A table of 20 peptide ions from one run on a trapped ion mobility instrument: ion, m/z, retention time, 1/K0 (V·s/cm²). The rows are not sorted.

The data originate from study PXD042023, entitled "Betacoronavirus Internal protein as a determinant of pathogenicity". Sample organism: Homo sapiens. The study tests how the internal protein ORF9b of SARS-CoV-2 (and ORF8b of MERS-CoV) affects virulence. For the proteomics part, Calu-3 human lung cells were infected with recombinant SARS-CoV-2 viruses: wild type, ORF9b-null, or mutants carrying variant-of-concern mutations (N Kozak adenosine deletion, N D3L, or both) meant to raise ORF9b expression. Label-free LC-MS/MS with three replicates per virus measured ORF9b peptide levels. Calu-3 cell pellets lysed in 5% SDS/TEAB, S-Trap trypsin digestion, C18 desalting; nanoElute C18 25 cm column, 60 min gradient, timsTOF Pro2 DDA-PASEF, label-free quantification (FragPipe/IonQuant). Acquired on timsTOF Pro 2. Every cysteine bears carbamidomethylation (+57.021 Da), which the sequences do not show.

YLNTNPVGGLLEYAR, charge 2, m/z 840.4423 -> 1/K0 1.085, RT 45.3 min
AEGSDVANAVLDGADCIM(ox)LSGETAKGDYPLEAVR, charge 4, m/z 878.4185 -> 1/K0 1.086, RT 46.6 min
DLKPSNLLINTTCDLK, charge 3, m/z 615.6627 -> 1/K0 0.922, RT 40.4 min
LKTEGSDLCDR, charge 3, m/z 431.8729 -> 1/K0 0.722, RT 12.7 min
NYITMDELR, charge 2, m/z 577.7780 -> 1/K0 0.898, RT 33.6 min
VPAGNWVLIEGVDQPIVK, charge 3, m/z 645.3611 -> 1/K0 0.928, RT 47.4 min
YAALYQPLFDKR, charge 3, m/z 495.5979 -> 1/K0 0.815, RT 35.9 min
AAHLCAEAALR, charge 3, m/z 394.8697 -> 1/K0 0.784, RT 17.6 min
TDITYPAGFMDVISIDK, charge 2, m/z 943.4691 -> 1/K0 1.161, RT 50.8 min
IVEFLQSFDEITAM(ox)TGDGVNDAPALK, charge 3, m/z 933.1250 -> 1/K0 1.139, RT 52.2 min
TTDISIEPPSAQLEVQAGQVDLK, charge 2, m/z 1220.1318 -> 1/K0 1.297, RT 43.9 min
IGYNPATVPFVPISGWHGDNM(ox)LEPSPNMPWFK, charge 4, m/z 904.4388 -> 1/K0 1.073, RT 52.3 min
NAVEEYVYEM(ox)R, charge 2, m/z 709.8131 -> 1/K0 0.955, RT 28.6 min
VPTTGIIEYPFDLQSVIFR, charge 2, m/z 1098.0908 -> 1/K0 1.245, RT 55.2 min
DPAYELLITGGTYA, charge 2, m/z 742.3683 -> 1/K0 1.005, RT 51.7 min
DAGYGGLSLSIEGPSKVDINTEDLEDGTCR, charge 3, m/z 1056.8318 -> 1/K0 1.074, RT 44.9 min
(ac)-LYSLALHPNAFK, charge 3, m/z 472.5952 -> 1/K0 0.821, RT 34.6 min
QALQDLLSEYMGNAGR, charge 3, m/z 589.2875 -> 1/K0 0.866, RT 49.4 min
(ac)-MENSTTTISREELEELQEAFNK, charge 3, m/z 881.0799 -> 1/K0 1.108, RT 50.6 min
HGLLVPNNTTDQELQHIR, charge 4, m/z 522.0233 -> 1/K0 0.827, RT 29.8 min